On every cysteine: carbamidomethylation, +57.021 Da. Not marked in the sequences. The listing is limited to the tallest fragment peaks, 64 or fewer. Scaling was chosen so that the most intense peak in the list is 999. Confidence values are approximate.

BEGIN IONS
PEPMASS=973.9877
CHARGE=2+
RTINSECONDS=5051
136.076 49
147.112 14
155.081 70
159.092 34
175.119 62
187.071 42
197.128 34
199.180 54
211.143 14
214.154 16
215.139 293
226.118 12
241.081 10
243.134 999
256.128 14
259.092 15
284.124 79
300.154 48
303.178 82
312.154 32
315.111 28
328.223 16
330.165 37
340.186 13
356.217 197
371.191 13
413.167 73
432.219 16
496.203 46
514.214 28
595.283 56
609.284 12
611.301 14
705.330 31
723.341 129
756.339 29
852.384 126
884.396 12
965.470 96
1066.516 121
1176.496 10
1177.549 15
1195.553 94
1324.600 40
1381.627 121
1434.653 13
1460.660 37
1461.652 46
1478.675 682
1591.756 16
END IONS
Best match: LEIIPGEETLEQYEQR - 99%
Modified residues: none; Calculated monoisotopic mass: 1945.9633 Da; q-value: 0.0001; Source protein: Phosphoribosylglycinamide formyltransferase (ADE8, P04161); Taxon: Saccharomyces cerevisiae; Neutral mass: 1945.961 Da; Stretches of unproven order: L1-E2
Peak annotations: 175.119 y1 | 303.178 y2 | 432.219 y3 | 595.283 y4 | 723.341 y5 | 852.384 y6 | 965.470 y7 | 1066.516 y8 | 1195.553 y9 | 1324.600 y10 | 1381.627 y11 | 1478.675 y12 | 1591.756 y13 | 243.134 b2 | 356.217 b3 | 705.330 y5-H2O | 1177.549 y9-H2O | 1460.660 y12-H2O | 1461.652 y12-NH3 | 215.139 a2 | 328.223 a3 | 155.081 PG internal | 187.071 GE internal | 211.143 IP internal | 241.081 EE-H2O internal | 259.092 EE internal | 284.124 PGE internal | 371.191 LEQ internal | 413.167 PGEE internal | 514.214 PGEET internal | 136.076 Y immonium

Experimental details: Species of origin: Saccharomyces cerevisiae. Enzymatic digestion was performed using trypsin. The data come from Q Exactive HF.